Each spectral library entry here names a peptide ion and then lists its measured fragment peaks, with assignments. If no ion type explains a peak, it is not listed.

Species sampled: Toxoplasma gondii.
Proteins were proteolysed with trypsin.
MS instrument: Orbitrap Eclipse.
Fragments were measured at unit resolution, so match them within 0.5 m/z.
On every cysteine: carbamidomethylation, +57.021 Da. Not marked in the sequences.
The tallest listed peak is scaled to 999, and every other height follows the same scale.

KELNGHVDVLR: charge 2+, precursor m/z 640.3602
175.1 242 y1
240.1 280 b2-H2O
353.2 116 b3-H2O
369.8 148 y6^2
371.3 224 b3
387.3 449 y3
388.3 103 y3 13C
398.3 124 y7^2
468.3 105 b4-NH3
502.5 349 y4
512.0 610 y9^2
576.5 372 y10^2
601.4 276 y5
602.4 98 y5 13C
631.8 999 precursor-H2O^2
679.4 99 b6
738.5 253 y6
778.5 93 b7
795.6 467 y7
796.6 160 y7 13C
893.6 223 b8
894.7 85 b8 13C
909.6 562 y8
910.6 282 y8 13C
1022.7 537 y9
1023.7 293 y9 13C
1105.7 117 b10
1151.7 379 y10
1152.8 279 y10 13C
Match confidence: high